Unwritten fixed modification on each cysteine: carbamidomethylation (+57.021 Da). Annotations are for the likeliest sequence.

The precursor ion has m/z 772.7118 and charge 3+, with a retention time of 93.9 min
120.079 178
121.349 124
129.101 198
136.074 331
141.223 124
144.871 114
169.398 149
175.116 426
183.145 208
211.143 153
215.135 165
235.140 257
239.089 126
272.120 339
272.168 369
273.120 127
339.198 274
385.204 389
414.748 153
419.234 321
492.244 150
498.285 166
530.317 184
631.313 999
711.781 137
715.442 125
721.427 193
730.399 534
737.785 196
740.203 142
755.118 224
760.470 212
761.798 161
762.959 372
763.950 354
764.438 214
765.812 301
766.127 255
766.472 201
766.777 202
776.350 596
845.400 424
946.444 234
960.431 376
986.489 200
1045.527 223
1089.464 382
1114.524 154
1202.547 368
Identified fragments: 175.116 is y1 +R | 272.168 is y2 +P | 419.234 is y3 +F | 631.313 is y5 +PD | 845.400 is y7 +DV | 960.431 is y8 +D | 1089.464 is y9 +E | 1202.547 is y10 +L | 776.350 is b8 | 986.489 is b10 +PL | 1114.524 is b11 +Q | 183.145 is int. PL-CO | 211.143 is int. PL | 272.120 is int. GDV | 339.198 is int. PLQ | 120.079 is imm F
Best hit: GKGDVSTMPLQLEDDVPDFPR
Confidence in the match: high, 99%
Modified residues: none | Error: +1.4 ppm | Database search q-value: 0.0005 | Precursor neutral mass: 2315.114 Da | Order not fixed by the main ion series: G1-M8, P9-L10, D15-V16, P17-D18

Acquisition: The sample: organism: Nicotiana benthamiana. Proteins were digested with trypsin. Setup: Orbitrap Exploris 480, HCD.